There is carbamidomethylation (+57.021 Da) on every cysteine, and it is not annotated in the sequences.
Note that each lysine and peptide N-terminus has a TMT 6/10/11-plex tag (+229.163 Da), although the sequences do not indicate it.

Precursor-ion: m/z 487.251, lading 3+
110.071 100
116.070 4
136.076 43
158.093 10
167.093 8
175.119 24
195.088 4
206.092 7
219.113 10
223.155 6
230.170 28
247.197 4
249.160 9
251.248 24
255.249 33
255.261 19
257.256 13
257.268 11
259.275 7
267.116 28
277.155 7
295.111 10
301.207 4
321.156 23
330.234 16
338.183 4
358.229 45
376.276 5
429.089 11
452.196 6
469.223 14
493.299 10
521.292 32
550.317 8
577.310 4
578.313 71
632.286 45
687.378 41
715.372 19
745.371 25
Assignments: [(175.119, "y1"), (338.183, "y2"), (469.223, "y3"), (632.286, "y4"), (745.371, "y5"), (358.229, "b1"), (521.292, "b2"), (578.313, "b3"), (715.372, "b4"), (158.093, "y1-NH3"), (321.156, "y2-NH3"), (452.196, "y3-NH3"), (330.234, "a1"), (493.299, "a2"), (550.317, "a3"), (687.378, "a4"), (167.093, "int. GH-CO"), (195.088, "int. GH"), (249.160, "int. IY-CO"), (267.116, "int. YM-CO"), (277.155, "int. IY"), (295.111, "int. YM"), (110.071, "imm(H)"), (136.076, "imm(Y)"), (230.170, "intact tag")]
Match: QYGHIYMYR 0.99
Modified residues: only the fixed ones; Chemical formula: C65[13C]4H99N16[15N]O16S; Cleavages seen: 8 of 8; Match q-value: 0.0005; Protein's organism: Cyprinodon variegatus; Observed mass: 1458.731 Da

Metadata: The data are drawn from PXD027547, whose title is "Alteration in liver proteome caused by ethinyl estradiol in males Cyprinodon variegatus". Taxon: Cyprinodon variegatus. Conditions of this sample: run type: fraction series; material: liver; sex: male; TMT mix: 5 ethinyl estradiol 100 ng/L pools and 5 solvent control (DMSO) pools; time: 7 days exposure. Proteolytic enzyme: trypsin. Measured on LTQ Orbitrap Elite.